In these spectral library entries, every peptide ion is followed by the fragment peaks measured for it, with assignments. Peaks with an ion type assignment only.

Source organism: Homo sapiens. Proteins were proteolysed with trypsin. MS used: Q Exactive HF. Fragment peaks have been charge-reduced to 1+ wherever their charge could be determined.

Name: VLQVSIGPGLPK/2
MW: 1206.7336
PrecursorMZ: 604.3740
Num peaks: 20
147.113 29 y1+
155.082 14 internal GP
183.113 13 internal SI-H2O
185.165 87 a2+
200.139 21 internal QV-CO
201.122 18 internal SI
213.160 28 b2+
226.155 19 y2-H2O+
228.135 15 internal QV
242.149 27 internal LQ
244.166 100 y2+
325.189 18 internal IGPG
341.217 50 b3+
489.292 20 y10-H2O++
511.321 31 y5+
568.344 89 y6+
768.462 91 y8+
867.523 57 y9+
978.564 13 y10-NH3+
995.581 24 y10+
Estimated confidence: 99%

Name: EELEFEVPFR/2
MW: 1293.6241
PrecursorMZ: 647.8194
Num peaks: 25
175.119 32 y1+
197.128 6 internal VP
215.139 21 internal EL-CO
229.118 6 internal EV
231.096 34 a2+
241.082 28 b2-H2O+
243.134 33 internal EL
249.125 9 internal EF-CO
259.091 55 b2+
277.119 18 internal EF
322.188 4 y2+
354.165 18 b3-H2O+
372.177 11 b3+
388.149 6 internal EFE-H2O
401.228 5 y3-H2O+
402.214 36 y3-NH3+
406.162 8 internal EFE
419.239 73 y3+
483.209 7 b4-H2O+
518.308 74 y4+
629.340 5 y5-H2O+
794.419 100 y6+
905.454 21 y7-H2O+
923.460 81 y7+
1036.543 47 y8+
Estimated confidence: 99%